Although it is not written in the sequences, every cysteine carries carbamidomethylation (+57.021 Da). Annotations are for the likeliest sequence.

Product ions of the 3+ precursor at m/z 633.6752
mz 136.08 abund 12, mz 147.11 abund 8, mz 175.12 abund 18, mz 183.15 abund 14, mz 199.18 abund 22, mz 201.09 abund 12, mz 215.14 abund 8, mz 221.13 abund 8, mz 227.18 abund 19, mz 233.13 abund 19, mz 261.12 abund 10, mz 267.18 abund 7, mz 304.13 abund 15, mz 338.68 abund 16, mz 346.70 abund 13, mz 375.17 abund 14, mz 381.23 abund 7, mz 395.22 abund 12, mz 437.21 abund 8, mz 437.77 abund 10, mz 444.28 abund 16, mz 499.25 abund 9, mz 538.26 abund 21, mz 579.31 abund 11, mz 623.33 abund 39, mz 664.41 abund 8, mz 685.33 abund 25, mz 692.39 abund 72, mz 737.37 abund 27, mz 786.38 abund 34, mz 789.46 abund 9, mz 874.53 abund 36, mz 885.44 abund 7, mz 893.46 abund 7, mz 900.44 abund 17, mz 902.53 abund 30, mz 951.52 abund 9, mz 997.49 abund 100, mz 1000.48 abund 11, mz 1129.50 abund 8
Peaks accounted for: {"y1 +R": 175.12, "y5": 623.33, "y6 +N": 737.37, "y7 +Y": 900.44, "y8 +P": 997.49, "y8++": 499.25, "y15++": 893.46, "b6": 692.39, "b6++": 346.70, "b7++ +P": 395.22, "b8 +I": 902.53, "a2": 183.15, "a8": 874.53, "int(PY-CO)": 233.13, "int(PY)": 261.12, "int(PYN)": 375.17, "int(PRPPM)": 579.31, "imm(Y)": 136.08}
Sequences that fit:
* IPRPPMPIPYNPFFGR (confidence 0.99)
Modified residues: none | Precursor mass error: +0.7 ppm | Intensity explained: 62% | Cleavages seen: 8 of 15 | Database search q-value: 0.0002 | Measured neutral mass: 1898.004 Da | Order not fixed by the main ion series: P2-M6, P12-G15

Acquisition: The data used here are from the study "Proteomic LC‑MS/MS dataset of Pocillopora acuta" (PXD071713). The sample was obtained from Pocillopora acuta. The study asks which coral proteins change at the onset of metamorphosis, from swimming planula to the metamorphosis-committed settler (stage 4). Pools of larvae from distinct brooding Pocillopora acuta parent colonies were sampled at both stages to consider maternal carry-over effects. Sample conditions: material: whole larvae (pool of 10); time: stage 4 settler. Digestion of the proteins employed trypsin. Setup: Q Exactive HF, HCD.